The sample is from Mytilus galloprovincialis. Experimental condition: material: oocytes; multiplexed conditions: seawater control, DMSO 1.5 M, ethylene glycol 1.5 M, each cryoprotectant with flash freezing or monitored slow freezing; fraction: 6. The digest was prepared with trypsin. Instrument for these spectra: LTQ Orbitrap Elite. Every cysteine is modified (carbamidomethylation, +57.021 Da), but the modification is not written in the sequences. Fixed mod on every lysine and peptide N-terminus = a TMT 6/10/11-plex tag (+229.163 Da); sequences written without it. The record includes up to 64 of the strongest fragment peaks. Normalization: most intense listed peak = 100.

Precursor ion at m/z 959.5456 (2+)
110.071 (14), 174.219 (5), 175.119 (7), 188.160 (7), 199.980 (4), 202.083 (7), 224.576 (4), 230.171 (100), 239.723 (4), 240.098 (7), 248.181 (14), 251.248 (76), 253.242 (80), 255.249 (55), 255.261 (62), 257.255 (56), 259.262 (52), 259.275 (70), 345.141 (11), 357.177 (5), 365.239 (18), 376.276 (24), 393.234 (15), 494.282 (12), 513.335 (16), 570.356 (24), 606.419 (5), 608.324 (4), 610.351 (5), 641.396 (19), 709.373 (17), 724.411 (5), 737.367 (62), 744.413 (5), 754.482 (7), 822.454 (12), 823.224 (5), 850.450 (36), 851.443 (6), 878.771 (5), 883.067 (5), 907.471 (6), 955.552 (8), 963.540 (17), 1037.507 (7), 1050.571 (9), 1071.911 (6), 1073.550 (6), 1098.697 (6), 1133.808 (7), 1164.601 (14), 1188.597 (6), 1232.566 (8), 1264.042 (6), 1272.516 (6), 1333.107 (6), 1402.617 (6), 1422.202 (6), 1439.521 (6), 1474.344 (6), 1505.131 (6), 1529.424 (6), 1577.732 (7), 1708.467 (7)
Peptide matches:
#1 YTNELISNIAGHK [99%]
Modifications: only the fixed ones
Mass error: +2.1 ppm
Bonds covered: 12 of 12
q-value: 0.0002
Explained peaks: 110.071 H immonium, 230.171 whole tag, 345.141 internal TNE, 357.177 internal NEL, 365.239 a1, 376.276 y1, 393.234 b1, 494.282 b2, 513.335 y2, 570.356 y3, 608.324 b3, 641.396 y4, 709.373 a4, 737.367 b4, 754.482 y5, 822.454 a5, 850.450 b5, 955.552 y7, 963.540 b6, 1050.571 b7, 1164.601 b8